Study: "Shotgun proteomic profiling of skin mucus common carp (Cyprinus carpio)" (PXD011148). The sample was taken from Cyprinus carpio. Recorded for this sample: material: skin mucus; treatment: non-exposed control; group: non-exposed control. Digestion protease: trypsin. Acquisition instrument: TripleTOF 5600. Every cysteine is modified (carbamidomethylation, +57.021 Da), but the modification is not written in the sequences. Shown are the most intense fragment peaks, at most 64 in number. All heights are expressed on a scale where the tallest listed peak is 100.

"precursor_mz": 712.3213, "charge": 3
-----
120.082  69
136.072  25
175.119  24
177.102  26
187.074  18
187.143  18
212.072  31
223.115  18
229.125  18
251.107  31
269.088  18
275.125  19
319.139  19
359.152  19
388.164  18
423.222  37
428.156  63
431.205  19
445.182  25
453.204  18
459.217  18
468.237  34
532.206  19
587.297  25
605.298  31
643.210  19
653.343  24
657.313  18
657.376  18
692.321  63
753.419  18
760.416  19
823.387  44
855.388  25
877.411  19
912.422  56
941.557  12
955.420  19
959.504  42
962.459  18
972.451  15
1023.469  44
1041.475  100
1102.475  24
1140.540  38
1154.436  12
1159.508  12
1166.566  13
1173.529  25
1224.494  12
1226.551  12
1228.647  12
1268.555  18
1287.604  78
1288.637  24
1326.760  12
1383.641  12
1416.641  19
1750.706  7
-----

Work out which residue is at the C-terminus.
K, lysine.

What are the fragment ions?
y4 = 468.237, y5 +H = 605.298, y7 +YS = 855.388, y8 +G = 912.422, y9 +E = 1041.475, y10 +V = 1140.540, y11 +F = 1287.604, y12 +E = 1416.641, y14++ +TQ = 823.387, y5-H2O = 587.297, y9-H2O = 1023.469, b3-NH3 = 269.088, NGF internal = 319.139, YSH internal = 388.164, GYSH internal = 445.182, immonium F = 120.082

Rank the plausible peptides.
GNNGFTQEFVEGYSHSFSK
Reliability: 99%